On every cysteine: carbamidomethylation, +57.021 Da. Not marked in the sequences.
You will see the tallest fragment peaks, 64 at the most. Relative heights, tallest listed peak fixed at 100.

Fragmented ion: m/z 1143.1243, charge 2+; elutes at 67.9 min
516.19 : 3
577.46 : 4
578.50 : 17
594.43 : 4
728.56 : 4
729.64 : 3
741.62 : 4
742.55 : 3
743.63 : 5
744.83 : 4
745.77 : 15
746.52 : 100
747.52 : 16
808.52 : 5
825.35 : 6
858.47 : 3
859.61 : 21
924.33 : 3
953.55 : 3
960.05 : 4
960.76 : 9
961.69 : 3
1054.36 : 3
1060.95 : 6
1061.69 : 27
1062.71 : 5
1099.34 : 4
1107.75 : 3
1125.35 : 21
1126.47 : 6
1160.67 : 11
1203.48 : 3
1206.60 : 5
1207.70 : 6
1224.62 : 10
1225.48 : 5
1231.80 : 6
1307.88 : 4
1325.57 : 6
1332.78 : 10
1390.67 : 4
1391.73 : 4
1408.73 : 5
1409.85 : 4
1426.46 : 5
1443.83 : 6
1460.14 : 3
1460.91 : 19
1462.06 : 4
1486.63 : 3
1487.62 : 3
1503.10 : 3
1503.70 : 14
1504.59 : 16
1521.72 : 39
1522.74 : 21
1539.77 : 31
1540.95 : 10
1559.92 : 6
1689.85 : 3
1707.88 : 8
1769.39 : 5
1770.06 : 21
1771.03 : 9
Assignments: 578.50 [y5]; 746.52 [y7]; 859.61 [y8]; 960.76 [y9]; 1061.69 [y10]; 1160.67 [y11]; 1231.80 [y12]; 1332.78 [y13]; 1460.91 [y14]; 1559.92 [y15]; 1770.06 [y17]; 516.19 [b5]; 825.35 [b8]; 953.55 [b9]; 1224.62 [b12]; 1325.57 [b13]; 1539.77 [b15]; 1707.88 [b17]; 728.56 [y7-H2O]; 1443.83 [y14-NH3]; 808.52 [b8-NH3]; 1206.60 [b12-H2O]; 1207.70 [b12-NH3]; 1408.73 [b14-H2O]; 1521.72 [b15-H2O]; 1689.85 [b17-H2O]; 747.52 [y7 M+1]; 961.69 [y9 M+1]; 1062.71 [y10 M+1]; 1225.48 [b12 M+1]; 1462.06 [y14 M+1]; 1522.74 [b15-H2O M+1]; 1540.95 [b15 M+1]; 1771.03 [y17 M+1]
Peptide call: NGESQPLVQTAVTTIPAPTNLK[Label:13C(6)] 99%
Chemical formula: C93[13C]6H167N27O34; Theoretical neutral mass: 2284.2370 Da; Error: -1.3 ppm; Bond coverage: 11 of 21; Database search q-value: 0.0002; Neutral mass: 2284.234 Da; Order taken from the database: N1-Q5, P6-L7, P16-A17, P18-K22

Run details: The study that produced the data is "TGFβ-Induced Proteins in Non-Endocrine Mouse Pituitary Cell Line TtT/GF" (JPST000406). Species: Mus musculus. The sample: strain: TtT/GF; material: cultured cells; silac mix: vehicle (light) and SB431542 TGFβ receptor I inhibitor (heavy); fraction: fraction 8. Proteolytic enzyme: trypsin. Measurements were performed with LTQ Orbitrap as the instrument. Expect fragment mass errors of up to 0.5 m/z.